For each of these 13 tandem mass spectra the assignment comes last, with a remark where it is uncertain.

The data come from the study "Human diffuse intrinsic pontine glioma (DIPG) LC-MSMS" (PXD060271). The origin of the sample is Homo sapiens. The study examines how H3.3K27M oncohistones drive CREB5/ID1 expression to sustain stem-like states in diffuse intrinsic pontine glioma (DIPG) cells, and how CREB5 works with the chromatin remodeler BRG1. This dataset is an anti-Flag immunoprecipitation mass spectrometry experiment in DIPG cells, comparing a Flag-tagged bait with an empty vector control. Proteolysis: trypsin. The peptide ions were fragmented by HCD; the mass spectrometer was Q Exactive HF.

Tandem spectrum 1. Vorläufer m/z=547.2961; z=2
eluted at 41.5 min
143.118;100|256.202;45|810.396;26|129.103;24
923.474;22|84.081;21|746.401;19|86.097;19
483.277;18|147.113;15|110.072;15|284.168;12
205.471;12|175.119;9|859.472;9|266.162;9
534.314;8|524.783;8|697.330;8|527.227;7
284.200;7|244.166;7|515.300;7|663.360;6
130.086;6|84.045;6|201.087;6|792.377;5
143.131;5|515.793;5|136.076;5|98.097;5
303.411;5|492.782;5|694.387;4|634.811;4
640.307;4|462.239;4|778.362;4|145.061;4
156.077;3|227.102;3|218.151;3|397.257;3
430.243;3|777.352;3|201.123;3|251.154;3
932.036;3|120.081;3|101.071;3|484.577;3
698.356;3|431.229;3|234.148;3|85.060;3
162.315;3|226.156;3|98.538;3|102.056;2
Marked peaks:
y1 +K 147.113
y2 +H 284.168
y3 +I 397.257
y4 +H 534.314
y5 +E 663.360
y6 +M(ox) 810.396
y7 +L 923.474
y7(2+) 462.239
b2 +(cam)-IL 284.200
b3 +M(ox) 431.229
b5 +EH 697.330
y1-H2O 129.103
y1-NH3 130.086
y2-H2O 266.162
y6-H2O 792.377
y7-CH4SO 859.472
y7-CH4SO(2+) 430.243
a1 143.118
a2 256.202
internal LM(ox)EH 527.227
imm(E-H2O) 84.045
imm(K-NH3) 84.081
imm(L/I) 86.097
imm(E) 102.056
imm(H) 110.072
Candidate: (cam)-ILM(ox)EHIHK [85%]
Mods: carbamidomethylation on the N-terminus and oxidation on M3
Elemental formula: C48H80N14O13S
Protein: Large ribosomal subunit protein eL19 (RPL19, P84098)

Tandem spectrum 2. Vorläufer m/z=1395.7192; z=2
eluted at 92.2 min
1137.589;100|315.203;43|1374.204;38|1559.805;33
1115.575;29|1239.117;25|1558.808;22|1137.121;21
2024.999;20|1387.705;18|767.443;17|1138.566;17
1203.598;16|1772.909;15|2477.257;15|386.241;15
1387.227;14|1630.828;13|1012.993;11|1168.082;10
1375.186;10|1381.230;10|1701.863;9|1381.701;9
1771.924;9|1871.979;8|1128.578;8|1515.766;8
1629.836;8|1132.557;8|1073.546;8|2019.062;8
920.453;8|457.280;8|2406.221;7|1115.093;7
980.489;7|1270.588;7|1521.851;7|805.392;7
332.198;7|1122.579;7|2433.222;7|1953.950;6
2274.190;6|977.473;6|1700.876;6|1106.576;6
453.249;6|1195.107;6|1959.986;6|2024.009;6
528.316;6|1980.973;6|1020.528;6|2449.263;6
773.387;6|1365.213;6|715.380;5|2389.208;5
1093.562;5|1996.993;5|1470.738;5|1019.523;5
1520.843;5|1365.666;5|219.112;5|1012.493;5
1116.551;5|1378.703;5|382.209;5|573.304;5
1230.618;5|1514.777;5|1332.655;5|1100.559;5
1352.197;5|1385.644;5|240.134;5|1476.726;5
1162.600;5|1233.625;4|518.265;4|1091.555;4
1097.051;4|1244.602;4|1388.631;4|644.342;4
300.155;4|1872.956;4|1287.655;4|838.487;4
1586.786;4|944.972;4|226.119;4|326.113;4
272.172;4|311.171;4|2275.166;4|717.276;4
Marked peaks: no ion series assigned
Candidate: no reliable match

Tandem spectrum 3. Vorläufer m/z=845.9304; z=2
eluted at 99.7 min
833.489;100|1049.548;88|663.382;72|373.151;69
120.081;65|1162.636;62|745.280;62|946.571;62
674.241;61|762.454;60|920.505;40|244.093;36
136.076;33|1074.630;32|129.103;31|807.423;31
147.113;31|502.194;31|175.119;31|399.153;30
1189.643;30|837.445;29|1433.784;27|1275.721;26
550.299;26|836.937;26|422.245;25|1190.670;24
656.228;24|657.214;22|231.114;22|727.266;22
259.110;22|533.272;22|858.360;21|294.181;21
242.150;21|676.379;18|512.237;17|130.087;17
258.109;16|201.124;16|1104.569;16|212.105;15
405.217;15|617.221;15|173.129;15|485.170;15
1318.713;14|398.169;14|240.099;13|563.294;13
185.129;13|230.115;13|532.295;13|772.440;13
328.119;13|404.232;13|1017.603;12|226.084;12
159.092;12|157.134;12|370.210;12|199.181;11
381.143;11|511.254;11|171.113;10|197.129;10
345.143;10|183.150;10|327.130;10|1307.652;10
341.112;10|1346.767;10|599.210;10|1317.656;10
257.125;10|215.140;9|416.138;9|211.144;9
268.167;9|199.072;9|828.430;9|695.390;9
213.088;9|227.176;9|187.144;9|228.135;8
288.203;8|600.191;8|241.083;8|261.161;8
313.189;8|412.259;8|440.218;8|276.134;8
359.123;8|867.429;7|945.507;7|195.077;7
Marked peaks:
y1 +K 147.113
y2 +F 294.181
y3 +Q 422.245
y4 +Q 550.299
y5 +L 663.382
y6 +V 762.454
y7 +A 833.489
y8 +L 946.571
y9 +A 1017.603
y10 +G 1074.630
y12 +ED 1318.713
b2 +(pyro)-EF 259.110
b3 +N 373.151
b4 +E 502.194
b5 +D 617.221
b6 +G 674.241
b7 +A 745.280
b8 +L 858.360
y1-H2O 129.103
y1-NH3 130.087
y3-H2O 404.232
y3-NH3 405.217
y4-NH3 533.272
b4-NH3 485.170
b5-H2O 599.210
b5-NH3 600.191
b6-H2O 656.228
b6-NH3 657.214
b7-H2O 727.266
a2 231.114
internal AL-CO 157.134
internal AV 171.113
internal AL 185.129
internal NE-H2O 226.084
internal LQ 242.150
internal NE 244.093
internal QQ 257.125
internal QF 276.134
internal GALA 313.189
internal NED-H2O 341.112
internal NED 359.123
internal LQQ 370.210
internal AVLQ 412.259
imm(F) 120.081
Candidate: (pyro)-EFNEDGALAVLQQFK [75%]

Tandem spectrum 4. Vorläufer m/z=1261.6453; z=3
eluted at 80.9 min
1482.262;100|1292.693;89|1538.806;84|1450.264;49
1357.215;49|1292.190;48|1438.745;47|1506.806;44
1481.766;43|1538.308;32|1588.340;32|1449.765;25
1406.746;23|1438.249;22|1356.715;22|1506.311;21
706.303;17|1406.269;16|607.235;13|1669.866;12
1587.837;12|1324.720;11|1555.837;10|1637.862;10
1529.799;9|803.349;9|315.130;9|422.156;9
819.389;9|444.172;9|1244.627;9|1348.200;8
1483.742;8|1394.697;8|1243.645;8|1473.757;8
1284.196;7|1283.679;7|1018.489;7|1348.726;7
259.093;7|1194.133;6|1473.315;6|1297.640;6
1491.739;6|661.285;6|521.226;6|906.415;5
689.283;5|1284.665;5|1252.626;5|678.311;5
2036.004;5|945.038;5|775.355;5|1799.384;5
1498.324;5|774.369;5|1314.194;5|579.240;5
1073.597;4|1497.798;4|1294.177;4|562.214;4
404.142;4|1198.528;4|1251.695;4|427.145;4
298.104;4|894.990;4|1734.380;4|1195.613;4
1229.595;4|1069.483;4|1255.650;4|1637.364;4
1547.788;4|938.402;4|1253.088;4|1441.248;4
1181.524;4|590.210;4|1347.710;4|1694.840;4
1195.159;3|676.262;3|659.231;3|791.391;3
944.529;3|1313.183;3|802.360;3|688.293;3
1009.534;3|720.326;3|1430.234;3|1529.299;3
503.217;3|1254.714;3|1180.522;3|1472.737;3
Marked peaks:
y11 1254.714
y15(2+) 894.990
y16(2+) +V 944.529
y20(2+) 1194.133
y22(2+) +PV 1292.190
y23(2+) +E 1356.715
y24(2+) +Y 1438.249
y25(2+) +S 1481.766
y26(2+) +L 1538.308
y27(2+) +V 1587.837
b3 +GQE 315.130
b4 +E 444.172
b5 +Y 607.235
b6 +V 706.303
b7 +L 819.389
b8 +S 906.415
b9 +Y 1069.483
b10 +E 1198.528
y22-NH3(2+) 1283.679
y23-CH4SO(2+) 1324.720
y23-H2O(2+) 1347.710
y23-NH3(2+) 1348.200
y25-CH4SO(2+) 1449.765
y25-H2O(2+) 1472.737
y26-CH4SO(2+) 1506.311
y26-H2O(2+) 1529.299
y26-NH3(2+) 1529.799
y27-CH4SO(2+) 1555.837
b3-NH3 298.104
b4-NH3 427.145
b5-NH3 590.210
b6-H2O 688.293
b6-NH3 689.283
b7-NH3 802.360
b10-H2O 1180.522
a5 579.240
a6 678.311
a7 791.391
internal EEY 422.156
internal EEYV 521.226
y16(2+) iso1 945.038
b10-H2O iso1 1181.524
y22(2+) iso1 1292.693
y23(2+) iso1 1357.215
y24(2+) iso1 1438.745
y25-CH4SO(2+) iso1 1450.264
y25(2+) iso1 1482.262
y26-CH4SO(2+) iso1 1506.806
y26(2+) iso1 1538.806
y27(2+) iso1 1588.340
Candidate: GQEEYVLSYEPVNQQEVNYTRPVIILGPM(ox)KDR as its M+2 isotope [85%]
Mods: oxidation on M29
Elemental formula: C167H262N44O54S
Protein: Disks large homolog 1 (DLG1, Q12959)

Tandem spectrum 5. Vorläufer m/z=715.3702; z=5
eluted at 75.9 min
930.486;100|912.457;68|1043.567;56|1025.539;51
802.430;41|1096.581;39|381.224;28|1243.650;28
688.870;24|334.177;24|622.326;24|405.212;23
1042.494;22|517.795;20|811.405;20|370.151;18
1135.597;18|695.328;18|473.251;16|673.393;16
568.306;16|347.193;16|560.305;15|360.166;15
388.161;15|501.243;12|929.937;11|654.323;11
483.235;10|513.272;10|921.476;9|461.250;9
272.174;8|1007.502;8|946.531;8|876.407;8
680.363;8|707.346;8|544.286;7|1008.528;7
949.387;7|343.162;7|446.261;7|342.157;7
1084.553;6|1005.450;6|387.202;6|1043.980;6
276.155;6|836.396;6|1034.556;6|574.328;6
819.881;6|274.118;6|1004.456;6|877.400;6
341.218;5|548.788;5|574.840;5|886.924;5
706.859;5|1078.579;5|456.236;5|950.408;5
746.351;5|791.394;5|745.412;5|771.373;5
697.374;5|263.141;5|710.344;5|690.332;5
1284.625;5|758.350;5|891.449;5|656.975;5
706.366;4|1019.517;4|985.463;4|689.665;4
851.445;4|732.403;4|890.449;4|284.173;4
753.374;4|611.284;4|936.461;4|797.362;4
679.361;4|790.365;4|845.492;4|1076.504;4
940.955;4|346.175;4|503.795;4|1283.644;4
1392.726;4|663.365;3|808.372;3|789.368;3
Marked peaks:
y3 +PPK 341.218
y9 1135.597
y9(2+) 568.306
y11(2+) +YD 707.346
y12(2+) +Q 771.373
y15(2+) +STE 929.937
y17(2+) +PQ 1042.494
y17(3+) 695.328
b9(2+) 461.250
b10(2+) +L 517.795
b11(2+) +L 574.328
b13(2+) +ND 688.870
b14(2+) +I 745.412
y6-H2O 802.430
y16-NH3(2+) 985.463
b13-NH3(2+) 680.363
Candidate: KPGYHAPVALLNDIPQSTEQYDPFAEH(cam)RPPK [30%] / KPGYHAPVALLNDIPQSTEQYDPFAE(cam)HRPPK [5%]
Positional isomers that this scan does not fully resolve.

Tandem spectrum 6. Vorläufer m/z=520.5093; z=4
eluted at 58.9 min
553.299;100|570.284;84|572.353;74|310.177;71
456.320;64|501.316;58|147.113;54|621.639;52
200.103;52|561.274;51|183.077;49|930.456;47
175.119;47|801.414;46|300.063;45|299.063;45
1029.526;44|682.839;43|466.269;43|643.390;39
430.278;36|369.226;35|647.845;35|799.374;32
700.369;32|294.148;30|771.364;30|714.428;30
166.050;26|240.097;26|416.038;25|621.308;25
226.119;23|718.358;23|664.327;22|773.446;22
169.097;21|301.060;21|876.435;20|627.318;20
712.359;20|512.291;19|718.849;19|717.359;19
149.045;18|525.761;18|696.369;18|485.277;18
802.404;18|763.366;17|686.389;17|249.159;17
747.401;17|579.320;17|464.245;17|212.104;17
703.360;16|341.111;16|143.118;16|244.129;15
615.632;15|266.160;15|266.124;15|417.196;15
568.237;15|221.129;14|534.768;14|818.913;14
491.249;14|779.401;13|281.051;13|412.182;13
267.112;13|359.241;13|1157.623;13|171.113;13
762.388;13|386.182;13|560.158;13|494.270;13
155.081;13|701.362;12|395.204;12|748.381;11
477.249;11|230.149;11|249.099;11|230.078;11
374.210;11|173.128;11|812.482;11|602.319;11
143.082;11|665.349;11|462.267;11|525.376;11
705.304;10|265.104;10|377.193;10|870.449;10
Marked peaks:
y1 +K 147.113
y2 +Y 310.177
y4 +GV 466.269
y5 +S 553.299
y6 +F 700.369
y7 +T 801.414
y8 +E 930.456
y9 +V 1029.526
y10 +K 1157.623
y10(2+) 579.320
y11(2+) +H 647.845
y12(2+) +E 712.359
y14(2+) +NV 818.913
y15(2+) +N(deam) 876.435
y16(3+) +Q 627.318
b2 +AQ 200.103
y12-H2O(2+) 703.360
b2-NH3 183.077
internal SGV-H2O 226.119
internal SGV 244.129
internal EHK-H2O 377.193
internal EHK 395.204
internal VEHK 494.270
Candidate: AQQN(deam)NVEHKVETFSGVYK [70%] / AQQNN(deam)VEHKVETFSGVYK [25%]
Positional isomers that this scan does not fully resolve.
Protein: Small ribosomal subunit protein eS7 (RPS7, P62081)

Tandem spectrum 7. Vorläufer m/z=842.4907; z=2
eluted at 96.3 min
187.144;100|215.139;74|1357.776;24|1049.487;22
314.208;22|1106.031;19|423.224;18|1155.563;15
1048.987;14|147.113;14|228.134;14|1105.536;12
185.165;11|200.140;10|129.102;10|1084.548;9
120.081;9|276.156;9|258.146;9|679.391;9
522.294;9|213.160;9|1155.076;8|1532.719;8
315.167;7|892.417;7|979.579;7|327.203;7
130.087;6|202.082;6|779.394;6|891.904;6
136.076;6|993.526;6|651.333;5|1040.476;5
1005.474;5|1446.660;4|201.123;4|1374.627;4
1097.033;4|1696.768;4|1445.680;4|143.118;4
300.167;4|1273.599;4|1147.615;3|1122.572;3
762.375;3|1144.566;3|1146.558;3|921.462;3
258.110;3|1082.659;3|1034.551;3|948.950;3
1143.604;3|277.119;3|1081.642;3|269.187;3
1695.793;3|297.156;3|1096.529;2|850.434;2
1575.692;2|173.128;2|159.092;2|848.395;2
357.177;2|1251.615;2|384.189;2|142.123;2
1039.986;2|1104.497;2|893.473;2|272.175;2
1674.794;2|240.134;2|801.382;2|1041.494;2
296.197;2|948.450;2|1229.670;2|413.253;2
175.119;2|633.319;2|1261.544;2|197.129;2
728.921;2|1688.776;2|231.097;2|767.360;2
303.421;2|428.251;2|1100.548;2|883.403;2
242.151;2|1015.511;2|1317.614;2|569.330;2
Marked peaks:
y1 +K 147.113
y2 +E 276.156
y7 850.434
y8 +A 921.462
y9 +L 1034.551
y12 +PLL 1357.776
y12(2+) 679.391
y13(2+) +V 728.921
b2 +NL 228.134
b3 +V 327.203
y1-H2O 129.102
y1-NH3 130.087
y2-H2O 258.146
a2 200.140
Candidate: NLVPLLLAPENLVEK with a sodium ion in place of a proton (+21.982 Da); the site is not settled [90%]
Protein: Atlastin-2 (ATL2, Q8NHH9)

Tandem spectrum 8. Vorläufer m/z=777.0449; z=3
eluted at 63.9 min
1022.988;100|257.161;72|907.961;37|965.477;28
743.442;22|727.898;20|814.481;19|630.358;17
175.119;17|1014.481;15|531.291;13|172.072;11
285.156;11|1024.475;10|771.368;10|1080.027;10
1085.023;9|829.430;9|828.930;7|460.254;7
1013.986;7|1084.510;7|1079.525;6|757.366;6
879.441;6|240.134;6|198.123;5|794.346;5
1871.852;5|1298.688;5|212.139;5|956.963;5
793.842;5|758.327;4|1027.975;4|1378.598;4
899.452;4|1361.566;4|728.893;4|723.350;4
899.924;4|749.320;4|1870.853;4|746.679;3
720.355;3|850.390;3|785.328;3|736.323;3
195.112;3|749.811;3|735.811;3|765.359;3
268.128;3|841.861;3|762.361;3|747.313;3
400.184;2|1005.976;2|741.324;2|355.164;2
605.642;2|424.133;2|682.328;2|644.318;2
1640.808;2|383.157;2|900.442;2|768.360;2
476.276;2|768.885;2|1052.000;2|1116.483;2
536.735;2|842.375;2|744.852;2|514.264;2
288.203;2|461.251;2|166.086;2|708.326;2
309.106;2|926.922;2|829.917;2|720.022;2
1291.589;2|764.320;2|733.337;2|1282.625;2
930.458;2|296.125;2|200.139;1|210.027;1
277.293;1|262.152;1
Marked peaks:
y1 +R 175.119
y4 +GID 460.254
y5 +A 531.291
y6 +V 630.358
y7 +L 743.442
y8 +A 814.481
y9(2+) +H 476.276
y12 +PYS 1298.688
y13(2+) +R 727.898
y15(2+) +SD 828.930
y17(2+) +GT 907.961
y18(2+) +D 965.477
y19(2+) +D 1022.988
y19(3+) 682.328
y20(2+) +I 1079.525
y20(3+) 720.022
b1 +(cam)-N 172.072
b2 +I 285.156
b3 +D 400.184
b12 1378.598
b13(2+) +H 758.327
b14(2+) +A 793.842
b15(2+) +L 850.390
b16(2+) +V 899.924
y5-NH3 514.264
y17-NH3(2+) 899.452
y18-NH3(2+) 956.963
y19-H2O(2+) 1013.986
y19-NH3(2+) 1014.481
b2-NH3 268.128
b3-NH3 383.157
b12-NH3 1361.566
b13-H2O(2+) 749.320
b13-NH3(2+) 749.811
b14-NH3(2+) 785.328
b17-NH3(2+) 926.922
a2 257.161
precursor-NH3(3+) 771.368
y20(3+) iso1 720.355
b14(2+) iso1 794.346
y15(2+) iso1 829.430
y20(2+) iso1 1080.027
Candidate: (cam)-NIDDGTSDRPYSHALVAGIDR [75%]

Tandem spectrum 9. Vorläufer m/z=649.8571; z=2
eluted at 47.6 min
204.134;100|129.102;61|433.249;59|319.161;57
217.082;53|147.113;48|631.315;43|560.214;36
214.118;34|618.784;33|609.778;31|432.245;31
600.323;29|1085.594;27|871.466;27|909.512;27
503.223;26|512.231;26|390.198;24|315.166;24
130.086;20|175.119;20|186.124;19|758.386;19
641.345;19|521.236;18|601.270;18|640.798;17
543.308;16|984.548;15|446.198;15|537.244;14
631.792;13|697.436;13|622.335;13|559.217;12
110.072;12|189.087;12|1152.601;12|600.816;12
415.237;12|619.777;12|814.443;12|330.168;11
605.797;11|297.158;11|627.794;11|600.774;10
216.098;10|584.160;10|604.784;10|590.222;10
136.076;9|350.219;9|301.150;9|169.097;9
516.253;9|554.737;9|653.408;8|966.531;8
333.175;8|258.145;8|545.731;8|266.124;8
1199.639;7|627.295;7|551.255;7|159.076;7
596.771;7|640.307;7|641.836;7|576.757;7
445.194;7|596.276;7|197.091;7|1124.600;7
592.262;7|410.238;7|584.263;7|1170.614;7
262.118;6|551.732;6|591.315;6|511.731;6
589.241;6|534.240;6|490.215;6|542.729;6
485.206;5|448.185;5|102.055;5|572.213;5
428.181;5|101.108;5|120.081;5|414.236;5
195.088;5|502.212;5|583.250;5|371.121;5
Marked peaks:
y1 +K 147.113
y2 +E(cam) 333.175
y3 +G 390.198
y6 +RPD 758.386
y7 +I 871.466
y8 +L 984.548
y9 +T 1085.594
y10 +N 1199.639
y10(2+) 600.323
b2 +VN 214.118
b3 +T 315.166
b6 +LIR 697.436
b8 +PD 909.512
b9 +G 966.531
b10 +E(cam) 1152.601
y1-H2O 129.102
y1-NH3 130.086
y5-H2O 584.263
y10-H2O(2+) 591.315
b2-NH3 197.091
b3-H2O 297.158
b4-H2O 410.238
a2 186.124
a10 1124.600
precursor-NH3(2+) 641.345
imm(K) 101.108
Candidate: VNTLIRPDGE(cam)K [75%]

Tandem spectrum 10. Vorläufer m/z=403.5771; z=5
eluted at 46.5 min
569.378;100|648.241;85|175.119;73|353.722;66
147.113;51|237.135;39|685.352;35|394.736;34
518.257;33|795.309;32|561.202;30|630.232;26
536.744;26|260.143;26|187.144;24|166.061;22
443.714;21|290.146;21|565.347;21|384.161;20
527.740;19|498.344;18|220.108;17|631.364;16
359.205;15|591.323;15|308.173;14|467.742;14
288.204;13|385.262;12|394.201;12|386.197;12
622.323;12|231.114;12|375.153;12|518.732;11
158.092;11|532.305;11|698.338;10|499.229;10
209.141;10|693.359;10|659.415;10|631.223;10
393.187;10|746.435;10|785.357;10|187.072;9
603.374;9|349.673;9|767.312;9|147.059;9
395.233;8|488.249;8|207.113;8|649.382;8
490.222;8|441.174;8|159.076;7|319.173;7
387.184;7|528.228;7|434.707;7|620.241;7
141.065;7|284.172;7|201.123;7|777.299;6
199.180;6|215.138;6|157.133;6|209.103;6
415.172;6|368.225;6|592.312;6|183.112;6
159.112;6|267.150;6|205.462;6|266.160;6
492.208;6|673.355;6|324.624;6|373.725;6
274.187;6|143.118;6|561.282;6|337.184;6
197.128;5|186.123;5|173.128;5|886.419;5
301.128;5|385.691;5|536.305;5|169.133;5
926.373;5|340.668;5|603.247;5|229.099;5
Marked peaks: no ion series assigned
Candidate: unknown

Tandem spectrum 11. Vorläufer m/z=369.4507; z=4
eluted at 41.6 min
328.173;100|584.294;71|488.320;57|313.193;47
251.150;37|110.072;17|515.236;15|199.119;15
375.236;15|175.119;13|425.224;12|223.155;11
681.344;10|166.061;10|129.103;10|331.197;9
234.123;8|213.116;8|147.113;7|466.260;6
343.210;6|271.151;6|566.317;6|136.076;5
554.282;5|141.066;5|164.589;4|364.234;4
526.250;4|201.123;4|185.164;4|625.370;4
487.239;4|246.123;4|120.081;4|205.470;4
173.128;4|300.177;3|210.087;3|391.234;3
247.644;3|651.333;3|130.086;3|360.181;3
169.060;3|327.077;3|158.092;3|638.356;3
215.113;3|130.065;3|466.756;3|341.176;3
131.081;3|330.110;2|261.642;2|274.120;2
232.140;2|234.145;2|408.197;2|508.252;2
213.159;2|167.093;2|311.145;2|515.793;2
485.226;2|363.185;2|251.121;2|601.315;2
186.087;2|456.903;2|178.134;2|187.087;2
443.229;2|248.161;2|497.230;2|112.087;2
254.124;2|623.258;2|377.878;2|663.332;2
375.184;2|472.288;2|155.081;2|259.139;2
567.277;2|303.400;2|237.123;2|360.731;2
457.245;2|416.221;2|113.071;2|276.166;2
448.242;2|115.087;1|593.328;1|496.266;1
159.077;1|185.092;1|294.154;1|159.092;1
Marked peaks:
y1 +K 147.113
y2 +S 234.145
y3 +P 331.197
y8(2+) 466.260
y9(2+) +V 515.793
y10(2+) +T 566.317
y10(3+) 377.878
b2 +AN 186.087
y1-H2O 129.103
y1-NH3 130.086
y4-NH3 508.252
b2-NH3 169.060
a2 158.092
a3 215.113
imm(H) 110.072
Candidate: ANGTTVHVGIH(cam)PSK [50%] / ANGTTVH(cam)VGIHPSK [25%]
Positional isomers that this scan does not fully resolve.

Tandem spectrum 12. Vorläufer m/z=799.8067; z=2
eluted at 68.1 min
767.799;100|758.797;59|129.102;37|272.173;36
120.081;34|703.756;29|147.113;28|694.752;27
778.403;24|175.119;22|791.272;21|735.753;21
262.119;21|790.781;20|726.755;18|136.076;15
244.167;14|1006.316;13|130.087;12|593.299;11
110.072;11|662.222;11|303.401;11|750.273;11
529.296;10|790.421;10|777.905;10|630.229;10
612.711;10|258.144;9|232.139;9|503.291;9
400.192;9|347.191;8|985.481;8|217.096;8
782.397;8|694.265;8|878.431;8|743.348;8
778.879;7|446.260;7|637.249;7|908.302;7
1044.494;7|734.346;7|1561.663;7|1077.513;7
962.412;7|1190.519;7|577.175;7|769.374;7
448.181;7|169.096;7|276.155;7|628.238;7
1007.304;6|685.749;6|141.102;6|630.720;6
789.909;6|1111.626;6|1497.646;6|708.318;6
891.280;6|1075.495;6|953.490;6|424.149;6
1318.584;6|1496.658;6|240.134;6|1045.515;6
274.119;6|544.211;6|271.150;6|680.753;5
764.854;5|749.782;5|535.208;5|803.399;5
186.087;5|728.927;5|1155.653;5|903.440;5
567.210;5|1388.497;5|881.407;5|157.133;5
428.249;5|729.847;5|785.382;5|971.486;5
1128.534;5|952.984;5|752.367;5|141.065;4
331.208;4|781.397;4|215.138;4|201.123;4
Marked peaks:
y1 +K 147.113
y2 +E 276.155
y3 +A 347.191
y4 +V 446.260
y5 +M(ox) 593.299
y6 +D 708.318
b2 +FN 262.119
b4 +AD 448.181
b7 +E(ca)FE 891.280
b8 +D 1006.316
y1-H2O 129.102
y1-NH3 130.087
y2-H2O 258.144
y4-H2O 428.249
y5-CH4SO 529.296
y9-H2O(2+) 567.210
b12-CH4SO 1388.497
precursor-CH4SO(2+) 767.799
imm(F) 120.081
Candidate: FNADEFEDM(ox)VAEK and a calcium ion in place of two protons (+37.947 Da), position not fixed by the fragments [90%]
Protein: Large ribosomal subunit protein uL16 (RPL10, P27635)

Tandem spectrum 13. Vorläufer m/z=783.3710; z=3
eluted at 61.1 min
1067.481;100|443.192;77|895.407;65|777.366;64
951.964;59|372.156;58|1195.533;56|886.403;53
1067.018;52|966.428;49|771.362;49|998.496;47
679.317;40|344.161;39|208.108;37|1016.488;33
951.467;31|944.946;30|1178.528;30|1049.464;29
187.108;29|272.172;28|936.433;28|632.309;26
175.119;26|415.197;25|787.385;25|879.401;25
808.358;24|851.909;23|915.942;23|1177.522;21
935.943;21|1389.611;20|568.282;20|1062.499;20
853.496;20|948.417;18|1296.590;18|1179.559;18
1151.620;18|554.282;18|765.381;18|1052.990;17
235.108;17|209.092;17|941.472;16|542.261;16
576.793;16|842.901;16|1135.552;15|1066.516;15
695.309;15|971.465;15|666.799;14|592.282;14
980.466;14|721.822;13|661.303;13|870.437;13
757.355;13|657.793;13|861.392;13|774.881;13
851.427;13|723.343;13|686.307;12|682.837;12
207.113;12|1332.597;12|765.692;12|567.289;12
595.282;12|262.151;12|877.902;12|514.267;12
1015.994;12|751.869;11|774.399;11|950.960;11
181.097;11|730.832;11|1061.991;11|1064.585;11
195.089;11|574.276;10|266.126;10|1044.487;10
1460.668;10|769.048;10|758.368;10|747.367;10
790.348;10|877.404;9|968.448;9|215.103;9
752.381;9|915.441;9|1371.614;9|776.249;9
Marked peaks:
y1 +R 175.119
y5 592.282
y6 +S 679.317
y7 +E 808.358
y8 +A 879.401
y9 +S 966.428
y10 +T 1067.481
y11 +Q 1195.533
y12 +H 1332.597
y12(2+) 666.799
y13 +G 1389.611
y13(2+) 695.309
y14 +A 1460.668
y14(2+) 730.832
y15(2+) +L 787.385
y16(2+) +E 851.909
y17(2+) +S 895.407
y18(2+) +V 944.946
y19(2+) +A 980.466
y20(2+) +Y 1061.991
b10 1016.488
y5-H2O 574.276
y6-H2O 661.303
y7-H2O 790.348
y8-H2O 861.392
y9-H2O 948.417
y10-H2O 1049.464
y11-H2O 1177.522
y11-NH3 1178.528
y12-H2O(2+) 657.793
y13-H2O 1371.614
y13-H2O(2+) 686.307
y14-H2O(2+) 721.822
y16-H2O(2+) 842.901
y17-H2O(2+) 886.403
y18-H2O(2+) 935.943
y18-NH3(2+) 936.433
y19-H2O(2+) 971.465
y20-H2O(2+) 1052.990
b2-H2O 208.108
b2-NH3 209.092
b3-NH3 372.156
b4-NH3 443.192
b5-NH3 542.261
b7-H2O 757.355
b8-H2O 870.437
b9-H2O 941.472
b10-H2O 998.496
b11-H2O 1135.552
b11-H2O(2+) 568.282
b12-H2O(2+) 632.309
b13-H2O(2+) 682.837
precursor-H2O(3+) 777.366
internal VS 187.108
internal GH 195.089
internal YA-CO 207.113
internal YA 235.108
internal HQ 266.126
y20(2+) iso1 1062.499
Candidate: QPYAVSELAGHQTSAESW(ox)GTGR [70%]